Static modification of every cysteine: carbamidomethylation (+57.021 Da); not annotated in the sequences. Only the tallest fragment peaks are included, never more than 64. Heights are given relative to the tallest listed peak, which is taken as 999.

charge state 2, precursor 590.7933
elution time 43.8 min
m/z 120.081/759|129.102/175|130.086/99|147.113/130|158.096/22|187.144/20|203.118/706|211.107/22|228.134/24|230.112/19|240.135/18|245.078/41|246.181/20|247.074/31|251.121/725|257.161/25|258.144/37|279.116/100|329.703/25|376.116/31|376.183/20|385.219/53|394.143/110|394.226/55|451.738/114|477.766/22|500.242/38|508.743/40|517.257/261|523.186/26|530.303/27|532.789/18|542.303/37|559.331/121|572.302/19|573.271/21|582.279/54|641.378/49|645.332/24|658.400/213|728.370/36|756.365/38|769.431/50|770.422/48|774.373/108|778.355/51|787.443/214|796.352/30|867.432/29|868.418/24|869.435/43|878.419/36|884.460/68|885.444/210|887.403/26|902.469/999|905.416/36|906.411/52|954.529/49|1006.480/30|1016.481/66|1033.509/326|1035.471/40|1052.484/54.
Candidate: FMDEVRQQK
Estimated confidence: 0.99
Other candidates: -
Mods: none
Theoretical neutral mass: 1179.5706 Da
Error: +1.2 ppm
Matched intensity: 76%
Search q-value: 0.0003
Neutral mass: 1179.572 Da
Cleavage: one end was not made by the enzyme
Residues whose order the peaks leave open: none
Peak annotations:
m/z 120.081/759 (immonium F)|129.102/175 (y(1)-H2O)|130.086/99 (y(1)-NH3)|147.113/130 (y(1))|158.096/22 (unknown)|187.144/20 (unknown)|203.118/706 (unknown)|211.107/22 (unknown)|228.134/24 (unknown)|230.112/19 (unknown)|240.135/18 (unknown)|245.078/41 (int. DE)|246.181/20 (unknown)|247.074/31 (int. MD)|251.121/725 (a(2))|257.161/25 (y(2)-H2O)|258.144/37 (y(2)-NH3)|279.116/100 (b(2))|329.703/25 (y(5)(2+))|376.116/31 (int. MDE)|376.183/20 (unknown)|385.219/53 (y(6)-H2O(2+))|394.143/110 (b(3))|394.226/55 (y(6)(2+))|451.738/114 (y(7)(2+))|477.766/22 (unknown)|500.242/38 (int. DEVR)|508.743/40 (unknown)|517.257/261 (y(8)(2+))|523.186/26 (b(4))|530.303/27 (unknown)|532.789/18 (unknown)|542.303/37 (y(4)-NH3)|559.331/121 (y(4))|572.302/19 (unknown)|573.271/21 (unknown)|582.279/54 (prec-NH3(2+))|641.378/49 (y(5)-NH3)|645.332/24 (unknown)|658.400/213 (y(5))|728.370/36 (unknown)|756.365/38 (unknown)|769.431/50 (y(6)-H2O)|770.422/48 (y(6)-NH3)|774.373/108 (unknown)|778.355/51 (b(6))|787.443/214 (y(6))|796.352/30 (unknown)|867.432/29 (unknown)|868.418/24 (unknown)|869.435/43 (unknown)|878.419/36 (a(7))|884.460/68 (y(7)-H2O)|885.444/210 (y(7)-NH3)|887.403/26 (unknown)|902.469/999 (y(7))|905.416/36 (unknown)|906.411/52 (b(7))|954.529/49 (unknown)|1006.480/30 (unknown)|1016.481/66 (unknown)|1033.509/326 (y(8))|1035.471/40 (unknown)|1052.484/54 (unknown).

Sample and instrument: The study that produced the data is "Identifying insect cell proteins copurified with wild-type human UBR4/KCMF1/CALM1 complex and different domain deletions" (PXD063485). Species sampled: Trichoplusia ni. The sample: strain: High Five cells; material: purified recombinant human UBR4/KCMF1/CALM1 complex with copurified insect proteins; extract: HisTrap affinity and size-exclusion purification. Digest: trypsin. Fragmentation: HCD; instrument: Orbitrap Exploris 480.